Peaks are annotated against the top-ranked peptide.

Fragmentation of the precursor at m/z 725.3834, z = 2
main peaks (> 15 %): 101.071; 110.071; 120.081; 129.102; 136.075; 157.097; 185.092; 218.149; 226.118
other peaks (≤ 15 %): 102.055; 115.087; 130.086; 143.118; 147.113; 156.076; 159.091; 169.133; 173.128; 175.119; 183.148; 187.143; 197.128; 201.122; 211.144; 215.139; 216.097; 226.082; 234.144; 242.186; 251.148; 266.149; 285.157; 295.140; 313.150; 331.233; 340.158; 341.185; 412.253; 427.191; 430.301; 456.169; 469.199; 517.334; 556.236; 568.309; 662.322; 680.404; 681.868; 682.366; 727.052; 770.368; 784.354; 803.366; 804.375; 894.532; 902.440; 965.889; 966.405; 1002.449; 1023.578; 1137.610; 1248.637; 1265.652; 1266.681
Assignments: y2 +KA 218.149, y3 +L 331.233, y4 +V 430.301, y5 +S 517.334, y6 +Y 680.404, y8 +TL 894.532, y9 +E 1023.578, y10 +N 1137.610, y12(2+) +PQ 681.868, b2 +SP 185.092, b3 +Q 313.150, b4 +N 427.191, b5 +E 556.236, b7 +TL 770.368, y2-NH3 201.122, y11-NH3 1248.637, b3-H2O 295.140, b9-H2O 1002.449, a2 157.097, a3 285.157, int. PQN 340.158, Imm-Q 101.071, Imm-E 102.055, Imm-Y 136.075
Suggested sequence: SPQNETLYSVLKA (0.99)
Modifications: none; Theoretical neutral mass: 1448.7511 Da; Intensity explained: 42%; Cleavages seen: 10 of 12; Measured neutral mass: 1448.752 Da

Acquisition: Sample origin: Homo sapiens. Sample details: material: extracellular vesicles from monocyte-derived macrophages. Fragmentation mode: HCD.